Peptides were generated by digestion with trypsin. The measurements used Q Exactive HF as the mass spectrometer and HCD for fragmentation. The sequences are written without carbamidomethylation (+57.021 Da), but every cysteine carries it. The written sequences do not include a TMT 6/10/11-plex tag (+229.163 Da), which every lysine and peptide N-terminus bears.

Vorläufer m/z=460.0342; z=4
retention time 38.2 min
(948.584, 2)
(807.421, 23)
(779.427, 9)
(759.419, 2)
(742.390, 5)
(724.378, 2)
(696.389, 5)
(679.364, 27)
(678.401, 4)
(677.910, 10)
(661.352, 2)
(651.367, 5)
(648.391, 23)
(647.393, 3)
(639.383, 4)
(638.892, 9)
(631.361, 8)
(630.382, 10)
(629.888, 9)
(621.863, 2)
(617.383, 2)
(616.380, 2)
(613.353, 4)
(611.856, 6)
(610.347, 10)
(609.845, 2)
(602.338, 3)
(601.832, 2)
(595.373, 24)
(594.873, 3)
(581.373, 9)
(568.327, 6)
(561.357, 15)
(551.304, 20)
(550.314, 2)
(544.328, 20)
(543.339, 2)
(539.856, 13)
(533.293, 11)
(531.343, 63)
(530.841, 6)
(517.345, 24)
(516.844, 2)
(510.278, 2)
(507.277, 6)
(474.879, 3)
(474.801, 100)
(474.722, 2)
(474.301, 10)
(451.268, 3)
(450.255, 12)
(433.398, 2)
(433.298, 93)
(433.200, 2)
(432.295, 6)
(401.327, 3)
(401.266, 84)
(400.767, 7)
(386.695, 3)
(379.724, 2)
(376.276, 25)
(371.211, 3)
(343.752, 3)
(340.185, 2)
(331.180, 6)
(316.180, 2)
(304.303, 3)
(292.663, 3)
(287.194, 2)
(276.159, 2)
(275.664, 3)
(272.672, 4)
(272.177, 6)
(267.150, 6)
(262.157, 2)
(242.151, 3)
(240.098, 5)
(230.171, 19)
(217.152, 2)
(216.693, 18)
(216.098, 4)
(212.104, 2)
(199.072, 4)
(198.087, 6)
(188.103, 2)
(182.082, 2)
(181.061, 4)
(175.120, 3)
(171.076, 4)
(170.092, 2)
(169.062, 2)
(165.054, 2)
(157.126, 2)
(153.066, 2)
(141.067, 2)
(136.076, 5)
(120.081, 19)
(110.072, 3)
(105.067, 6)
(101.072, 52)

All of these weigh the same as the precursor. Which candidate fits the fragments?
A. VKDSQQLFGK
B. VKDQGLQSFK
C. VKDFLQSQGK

VKDFLQSQGK, candidate C.

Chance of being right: 99%
Annotated peaks: 376.276 y1 +K; 433.298 y2 +G; 217.152 y2^2+; 561.357 y3 +Q; 648.391 y4 +S; 343.752 b2^2+ +VK; 401.266 b3^2+ +D; 474.801 b4^2+ +F; 531.343 b5^2+ +L; 595.373 b6^2+ +Q; 638.892 b7^2+ +S; 544.328 y3-NH3; 272.672 y3-NH3^2+; 630.382 y4-H2O; 631.361 y4-NH3; 759.419 y5-NH3; 379.724 y5-H2O^2+; 629.888 b7-H2O^2+; 188.103 int(QS-CO); 198.087 int(QS-H2O); 216.098 int(QS); 242.151 int(LQ); 101.072 imm. Q; 120.081 imm. F; 230.171 whole tag